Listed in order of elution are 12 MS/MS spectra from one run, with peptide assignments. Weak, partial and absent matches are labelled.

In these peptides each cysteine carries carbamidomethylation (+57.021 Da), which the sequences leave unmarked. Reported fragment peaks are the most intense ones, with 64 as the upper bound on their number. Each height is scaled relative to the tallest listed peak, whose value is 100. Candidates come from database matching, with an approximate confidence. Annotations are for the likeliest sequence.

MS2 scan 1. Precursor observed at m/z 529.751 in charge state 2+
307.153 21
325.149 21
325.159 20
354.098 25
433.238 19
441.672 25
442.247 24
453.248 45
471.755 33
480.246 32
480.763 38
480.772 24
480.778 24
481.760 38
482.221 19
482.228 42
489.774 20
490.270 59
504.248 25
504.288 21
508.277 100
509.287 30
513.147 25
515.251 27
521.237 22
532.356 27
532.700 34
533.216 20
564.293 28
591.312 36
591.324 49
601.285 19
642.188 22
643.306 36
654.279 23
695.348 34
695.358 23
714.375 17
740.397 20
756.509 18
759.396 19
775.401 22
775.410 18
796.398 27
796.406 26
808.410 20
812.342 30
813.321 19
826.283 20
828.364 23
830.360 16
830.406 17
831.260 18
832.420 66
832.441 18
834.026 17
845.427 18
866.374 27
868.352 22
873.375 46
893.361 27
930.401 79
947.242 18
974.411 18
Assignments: 508.277 -> y4; 873.375 -> y7; 930.401 -> y8; 490.270 -> y4-H2O; 591.312 -> y5-H3PO4; 775.401 -> y7-H3PO4; 832.420 -> y8-H3PO4; 453.248 -> b5-H3PO4; 533.216 -> b5-H2O; 480.763 -> precursor-H3PO4++; 521.237 -> precursor-NH3++
Best match: KGPST[+79.9663]PYTK (70%) / KGPS[+79.9663]TPYTK (25%)
These differ only in where the modification sits.

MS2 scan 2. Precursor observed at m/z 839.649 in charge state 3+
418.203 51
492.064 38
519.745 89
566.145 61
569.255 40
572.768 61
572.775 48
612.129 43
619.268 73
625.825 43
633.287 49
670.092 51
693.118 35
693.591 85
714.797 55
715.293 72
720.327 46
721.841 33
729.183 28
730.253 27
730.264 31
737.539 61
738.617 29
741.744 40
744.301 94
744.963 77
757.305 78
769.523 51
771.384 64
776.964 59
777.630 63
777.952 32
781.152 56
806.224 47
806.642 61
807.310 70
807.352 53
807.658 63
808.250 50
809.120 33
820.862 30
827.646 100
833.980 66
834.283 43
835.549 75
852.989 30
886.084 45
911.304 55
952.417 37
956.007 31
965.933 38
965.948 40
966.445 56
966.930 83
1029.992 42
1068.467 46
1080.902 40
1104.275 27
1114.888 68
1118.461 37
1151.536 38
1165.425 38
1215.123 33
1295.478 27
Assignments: nothing assigned
Best match: none found

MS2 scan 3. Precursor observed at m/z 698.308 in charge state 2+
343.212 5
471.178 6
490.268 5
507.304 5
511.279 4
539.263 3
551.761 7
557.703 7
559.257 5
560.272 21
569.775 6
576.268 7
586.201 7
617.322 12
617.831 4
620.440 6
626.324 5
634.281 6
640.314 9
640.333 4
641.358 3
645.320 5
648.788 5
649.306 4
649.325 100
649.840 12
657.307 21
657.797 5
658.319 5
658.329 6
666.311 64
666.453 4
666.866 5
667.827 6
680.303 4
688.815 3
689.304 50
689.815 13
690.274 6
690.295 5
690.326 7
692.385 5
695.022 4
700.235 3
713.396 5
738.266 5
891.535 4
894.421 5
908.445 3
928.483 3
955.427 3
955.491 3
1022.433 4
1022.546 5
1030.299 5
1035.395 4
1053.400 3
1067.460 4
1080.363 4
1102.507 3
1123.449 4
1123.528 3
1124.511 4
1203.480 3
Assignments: 343.212 -> y3; 666.311 -> y5; 894.421 -> y7; 560.272 -> y9++; 1053.400 -> b8; 1102.507 -> y9-NH3; 511.279 -> y9-H3PO4++; 551.761 -> y9-NH3++; 955.427 -> b8-H3PO4; 1035.395 -> b8-H2O; 1123.528 -> b10-H3PO4; 1203.480 -> b10-H2O; 649.325 -> precursor-H3PO4++; 689.304 -> precursor-H2O++
Best match: EM[+15.9949]PQDLRS[+79.9663]PAR (85%) / EM[+15.9949]PQLDRS[+79.9663]PAR (10%)
The order of two neighbouring residues is in doubt.
Modified residues: oxidation on M2 and phosphorylation on S8 | Calculated monoisotopic mass: 1394.6014 Da | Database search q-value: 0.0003

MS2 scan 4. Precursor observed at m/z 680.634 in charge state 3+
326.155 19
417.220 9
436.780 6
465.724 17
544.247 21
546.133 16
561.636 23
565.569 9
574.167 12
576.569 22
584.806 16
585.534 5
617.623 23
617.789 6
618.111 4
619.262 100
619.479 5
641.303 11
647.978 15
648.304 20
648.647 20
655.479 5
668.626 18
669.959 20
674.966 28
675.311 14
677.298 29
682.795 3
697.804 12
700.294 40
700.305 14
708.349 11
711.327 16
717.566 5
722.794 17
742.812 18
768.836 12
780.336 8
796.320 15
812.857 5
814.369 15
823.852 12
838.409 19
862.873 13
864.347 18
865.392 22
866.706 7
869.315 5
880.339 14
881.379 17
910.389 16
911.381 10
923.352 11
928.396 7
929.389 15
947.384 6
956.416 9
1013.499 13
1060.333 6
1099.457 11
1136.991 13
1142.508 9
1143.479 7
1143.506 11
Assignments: 700.294 -> y13++; 768.836 -> y14++; 862.873 -> y16++; 928.396 -> y17++; 417.220 -> b4; 641.303 -> b6; 1013.499 -> b10; 947.384 -> b18++; 619.262 -> y11-H2O++; 648.304 -> b13-H3PO4++; 780.336 -> b15-H2O++; 823.852 -> b16-H2O++; 881.379 -> b17-NH3++; 647.978 -> precursor-H3PO4+++; 674.966 -> precursor-NH3+++
Best match: ALMTSHGSVEGRS[+79.9663]PSSNDK (45%) / ALMTSHGSVEGRSPS[+79.9663]SNDK (15%) / ALMTSHGSVEGRSPSS[+79.9663]NDK (15%) / ALMTSHGS[+79.9663]VEGRSPSSNDK (10%)
These differ only in where the modification sits.

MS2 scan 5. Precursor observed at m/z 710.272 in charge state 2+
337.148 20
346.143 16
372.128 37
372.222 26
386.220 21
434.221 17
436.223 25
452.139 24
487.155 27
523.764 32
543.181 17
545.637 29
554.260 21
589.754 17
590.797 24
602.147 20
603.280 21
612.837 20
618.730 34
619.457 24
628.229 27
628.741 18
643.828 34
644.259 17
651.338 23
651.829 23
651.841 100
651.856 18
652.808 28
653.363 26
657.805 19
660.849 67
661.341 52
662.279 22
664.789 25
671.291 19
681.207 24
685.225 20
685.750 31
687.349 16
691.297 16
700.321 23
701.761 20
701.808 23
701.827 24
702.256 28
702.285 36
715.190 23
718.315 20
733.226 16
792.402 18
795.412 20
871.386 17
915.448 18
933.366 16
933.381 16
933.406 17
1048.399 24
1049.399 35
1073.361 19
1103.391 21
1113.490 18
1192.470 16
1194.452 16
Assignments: 933.366 -> y7; 1048.399 -> y8; 372.128 -> b2; 487.155 -> b3; 685.225 -> b5-H2O; 701.761 -> precursor-NH3++
Best match: Y[+79.9663]KDESDY[+79.9663]ALR (40%) / Y[+79.9663]KDES[+79.9663]DYALR (20%)
These differ only in where the modification sits.

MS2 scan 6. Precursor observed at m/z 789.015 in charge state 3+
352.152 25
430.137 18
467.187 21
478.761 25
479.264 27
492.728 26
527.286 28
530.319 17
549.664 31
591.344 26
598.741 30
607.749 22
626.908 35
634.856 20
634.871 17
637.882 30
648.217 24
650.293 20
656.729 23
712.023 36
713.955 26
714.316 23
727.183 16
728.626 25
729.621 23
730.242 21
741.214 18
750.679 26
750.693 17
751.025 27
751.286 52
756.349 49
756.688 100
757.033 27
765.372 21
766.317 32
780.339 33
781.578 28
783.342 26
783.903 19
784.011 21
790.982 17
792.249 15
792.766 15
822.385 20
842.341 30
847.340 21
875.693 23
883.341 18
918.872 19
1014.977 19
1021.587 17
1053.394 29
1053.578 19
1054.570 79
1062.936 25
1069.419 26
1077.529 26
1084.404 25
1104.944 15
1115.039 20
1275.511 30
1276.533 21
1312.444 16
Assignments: 478.761 -> y9++; 1053.578 -> y10; 527.286 -> y10++; 591.344 -> y11++; 634.856 -> y12++; 1312.444 -> b12; 656.729 -> b12++; 883.341 -> b16++; 918.872 -> b17++; 1014.977 -> y20-H3PO4++; 607.749 -> b12-H3PO4++; 648.217 -> b12-NH3++; 756.349 -> precursor-H3PO4+++; 783.342 -> precursor-NH3+++; 479.264 -> y9++ M+1; 756.688 -> precursor-H3PO4+++ M+1
Best match: HTSCS[+79.9663]SAGNDSKPVQEAPSVAR (30%) / HTSCSS[+79.9663]AGNDSKPVQEAPSVAR (25%) / HTS[+79.9663]CSSAGNDSKPVQEAPSVAR (25%) / HT[+79.9663]SCSSAGNDSKPVQEAPSVAR (10%)
These differ only in where the modification sits.

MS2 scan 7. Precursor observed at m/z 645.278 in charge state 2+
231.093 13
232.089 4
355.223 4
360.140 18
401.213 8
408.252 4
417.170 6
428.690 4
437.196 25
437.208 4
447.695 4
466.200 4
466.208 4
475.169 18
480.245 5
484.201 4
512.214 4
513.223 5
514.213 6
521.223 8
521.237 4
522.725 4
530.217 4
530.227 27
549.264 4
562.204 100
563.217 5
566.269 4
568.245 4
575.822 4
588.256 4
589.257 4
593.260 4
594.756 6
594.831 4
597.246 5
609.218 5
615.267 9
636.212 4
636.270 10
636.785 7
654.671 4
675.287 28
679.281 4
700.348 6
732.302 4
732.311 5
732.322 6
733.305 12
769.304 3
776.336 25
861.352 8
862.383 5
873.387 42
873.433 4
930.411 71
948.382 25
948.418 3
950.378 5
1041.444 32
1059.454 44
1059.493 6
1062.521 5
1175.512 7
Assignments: 475.169 -> y3; 562.204 -> y4; 675.287 -> y5; 776.336 -> y6; 873.387 -> y7; 437.196 -> y7++; 930.411 -> y8; 1059.454 -> y9; 530.227 -> y9++; 594.756 -> y10++; 360.140 -> b3; 514.213 -> b5; 615.267 -> b6; 428.690 -> y7-NH3++; 1041.444 -> y9-H2O; 521.223 -> y9-H2O++; 597.246 -> b6-H2O; 636.270 -> precursor-H2O++
Best match: TEEGPTLSY[+79.9663]GR (99%)
Modified residues: phosphorylation on Y9 | Calculated monoisotopic mass: 1288.5337 Da | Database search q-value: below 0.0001
Apparently also in the isolation window: INISEGNCPER [z=2] - 401.213 -> y3; 732.311 -> y6; 861.352 -> y7; 948.382 -> y8; 1175.512 -> y10

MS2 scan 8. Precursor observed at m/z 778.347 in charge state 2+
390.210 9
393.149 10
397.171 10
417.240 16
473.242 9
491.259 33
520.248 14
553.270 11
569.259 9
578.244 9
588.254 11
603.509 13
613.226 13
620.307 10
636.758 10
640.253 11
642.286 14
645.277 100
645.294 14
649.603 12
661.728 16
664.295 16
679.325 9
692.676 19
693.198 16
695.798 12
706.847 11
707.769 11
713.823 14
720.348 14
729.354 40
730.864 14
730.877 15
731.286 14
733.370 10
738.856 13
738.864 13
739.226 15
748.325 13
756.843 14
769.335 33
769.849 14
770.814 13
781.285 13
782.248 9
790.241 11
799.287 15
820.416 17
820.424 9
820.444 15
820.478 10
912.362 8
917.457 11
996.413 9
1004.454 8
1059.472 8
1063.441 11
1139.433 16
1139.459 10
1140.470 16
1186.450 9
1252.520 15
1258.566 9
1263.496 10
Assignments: 417.240 -> y3; 397.171 -> b4; 553.270 -> b5; 1139.433 -> b9; 1252.520 -> b10; 713.823 -> y11-H2O++; 664.295 -> b6-H2O; 729.354 -> precursor-H3PO4++; 769.335 -> precursor-H2O++
Best match: [-17.0265]-QTPSREY[+79.9663]VDLER (90%)
Modified residues: cyclisation to pyroglutamate on the N-terminus and phosphorylation on Y7 | Calculated monoisotopic mass: 1554.6716 Da | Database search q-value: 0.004

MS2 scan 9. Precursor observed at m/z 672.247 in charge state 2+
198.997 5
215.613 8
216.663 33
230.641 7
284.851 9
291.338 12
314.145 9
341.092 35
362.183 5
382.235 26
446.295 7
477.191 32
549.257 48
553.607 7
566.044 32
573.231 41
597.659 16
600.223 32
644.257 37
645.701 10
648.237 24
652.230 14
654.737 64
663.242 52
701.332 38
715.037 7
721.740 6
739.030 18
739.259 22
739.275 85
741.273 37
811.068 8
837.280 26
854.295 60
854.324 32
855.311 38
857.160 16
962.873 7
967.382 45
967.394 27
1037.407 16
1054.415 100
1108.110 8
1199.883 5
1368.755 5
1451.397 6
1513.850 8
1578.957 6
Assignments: 652.230 -> y4; 739.275 -> y5; 854.295 -> y6; 967.382 -> y7; 1054.415 -> y8; 837.280 -> y6-NH3; 663.242 -> precursor-H2O++
Best match: ECSLDSDY[+79.9663]FK (99%)
Modified residues: phosphorylation on Y8 | Calculated monoisotopic mass: 1342.4788 Da | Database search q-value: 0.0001

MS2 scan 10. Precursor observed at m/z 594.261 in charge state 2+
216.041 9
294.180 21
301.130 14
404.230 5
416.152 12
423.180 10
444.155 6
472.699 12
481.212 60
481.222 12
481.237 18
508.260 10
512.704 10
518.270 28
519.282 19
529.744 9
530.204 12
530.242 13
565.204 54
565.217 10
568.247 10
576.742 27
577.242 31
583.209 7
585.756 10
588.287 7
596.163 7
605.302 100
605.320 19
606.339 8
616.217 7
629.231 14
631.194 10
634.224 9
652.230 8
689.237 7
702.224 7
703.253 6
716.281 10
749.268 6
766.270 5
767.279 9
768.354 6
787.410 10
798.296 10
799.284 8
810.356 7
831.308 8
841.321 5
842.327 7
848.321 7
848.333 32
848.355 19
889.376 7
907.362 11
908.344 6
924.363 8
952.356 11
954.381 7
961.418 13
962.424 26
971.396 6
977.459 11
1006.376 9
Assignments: 404.230 -> y3; 518.270 -> y4; 605.302 -> y5; 848.333 -> y6; 961.418 -> y7; 481.212 -> y7++; 529.744 -> y8++; 583.209 -> b4; 588.287 -> y5-NH3; 831.308 -> y6-NH3; 416.152 -> y6-NH3++; 472.699 -> y7-NH3++; 565.204 -> b4-H2O; 652.230 -> b5-H2O; 766.270 -> b6-H2O; 952.356 -> b7-H2O; 585.756 -> precursor-NH3++; 301.130 -> internal NW; 444.155 -> internal LY[+79.9663]S; 631.194 -> internal Y[+79.9663]SNW; 841.321 -> internal PLY[+79.9663]SNW; 216.041 -> immonium Y(ph)
Best match: EPLY[+79.9663]SNWAK (99%)
Modified residues: phosphorylation on Y4 | Calculated monoisotopic mass: 1186.5060 Da | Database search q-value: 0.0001

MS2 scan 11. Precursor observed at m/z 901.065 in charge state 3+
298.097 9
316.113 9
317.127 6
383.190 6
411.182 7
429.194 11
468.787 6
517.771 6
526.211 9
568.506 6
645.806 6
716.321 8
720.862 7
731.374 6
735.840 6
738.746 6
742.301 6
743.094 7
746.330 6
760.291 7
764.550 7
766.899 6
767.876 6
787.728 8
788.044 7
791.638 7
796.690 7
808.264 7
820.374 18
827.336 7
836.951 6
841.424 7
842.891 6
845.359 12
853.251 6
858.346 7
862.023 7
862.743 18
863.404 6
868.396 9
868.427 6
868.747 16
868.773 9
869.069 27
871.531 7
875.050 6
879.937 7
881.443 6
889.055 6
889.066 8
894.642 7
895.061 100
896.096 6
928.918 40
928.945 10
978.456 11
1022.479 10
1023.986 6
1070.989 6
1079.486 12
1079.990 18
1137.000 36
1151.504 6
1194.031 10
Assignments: 517.771 -> y9++; 928.918 -> y17++; 978.456 -> y18++; 1079.486 -> y20++; 1137.000 -> y21++; 316.113 -> b3; 429.194 -> b4; 845.359 -> b8; 468.787 -> y9-H3PO4++; 746.330 -> y13-NH3++; 879.937 -> y17-H3PO4++; 1070.989 -> y20-NH3++; 411.182 -> b4-H2O; 526.211 -> b5-H2O; 827.336 -> b8-H2O; 868.396 -> precursor-H3PO4+++; 895.061 -> precursor-H2O+++; 1079.990 -> y20++ M+1
Best match: EDALDDSVSSSSVHAS[+79.9663]PLASS[+79.9663]PVRK (55%) / EDALDDSVSSSSVHAS[+79.9663]PLAS[+79.9663]SPVRK (20%)
These differ only in where the modification sits.

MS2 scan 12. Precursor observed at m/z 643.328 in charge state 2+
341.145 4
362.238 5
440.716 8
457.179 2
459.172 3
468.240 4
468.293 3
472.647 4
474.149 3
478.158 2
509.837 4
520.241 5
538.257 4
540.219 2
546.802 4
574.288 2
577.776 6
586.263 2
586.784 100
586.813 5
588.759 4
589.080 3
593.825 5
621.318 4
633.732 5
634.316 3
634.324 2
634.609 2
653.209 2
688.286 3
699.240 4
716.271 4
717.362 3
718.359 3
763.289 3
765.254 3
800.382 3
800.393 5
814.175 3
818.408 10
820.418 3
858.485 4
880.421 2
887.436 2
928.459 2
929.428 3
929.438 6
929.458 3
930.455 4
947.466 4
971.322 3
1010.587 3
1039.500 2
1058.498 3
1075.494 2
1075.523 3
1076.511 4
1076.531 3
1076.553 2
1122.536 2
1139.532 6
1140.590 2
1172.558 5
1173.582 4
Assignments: 717.362 -> y5; 818.408 -> y6; 1075.494 -> y8; 538.257 -> y8++; 1172.558 -> y9; 586.784 -> y9++; 468.240 -> b4; 1139.532 -> b9; 800.393 -> y6-H2O; 928.459 -> y7-H2O; 929.438 -> y7-NH3; 1058.498 -> y8-NH3; 577.776 -> y9-H2O++; 634.324 -> precursor-H2O++; 699.240 -> internal PEQTY[+79.9663]
Best match: IPEQTY[+79.9663]ITLK (98%)
Modified residues: phosphorylation on Y6 | Calculated monoisotopic mass: 1284.6367 Da | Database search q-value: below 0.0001

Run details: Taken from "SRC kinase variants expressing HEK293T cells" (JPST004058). Biological source: Homo sapiens. Recorded for this sample: strain: HEK293T; material: cell lysate; extract: TiO2 phosphopeptide enrichment. Protease for the digest: trypsin.